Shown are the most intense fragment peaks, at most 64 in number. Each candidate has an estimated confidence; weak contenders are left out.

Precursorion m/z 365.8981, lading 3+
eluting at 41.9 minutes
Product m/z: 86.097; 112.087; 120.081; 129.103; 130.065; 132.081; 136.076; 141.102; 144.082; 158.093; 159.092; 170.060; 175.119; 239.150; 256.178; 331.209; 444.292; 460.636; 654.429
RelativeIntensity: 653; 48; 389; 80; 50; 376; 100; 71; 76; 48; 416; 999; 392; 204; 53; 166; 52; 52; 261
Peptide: WVRPLLGVR (prob. 99%)
Modified residues: none; Monoisotopic mass: 1094.6713 Da; Bond coverage: 4 of 8; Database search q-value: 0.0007; Protein: tRNA lysidine(34) synthetase TilS (tilS, A0ACD4B7V4); Position in protein: 165-173; Observed mass: 1094.672 Da
Labelled peaks:
175.119	y1
331.209	y3
444.292	y4
654.429	y6
158.093	y1-17
256.178	y2-18
86.097	L/I immonium
112.087	R-17 immonium
159.092	W immonium

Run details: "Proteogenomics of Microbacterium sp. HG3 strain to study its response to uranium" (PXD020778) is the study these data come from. The biological source of the sample is Microbacterium sp. The sample: strain: HG3. The peptides come from proteins digested with trypsin. For these measurements the instrument was Q Exactive HF.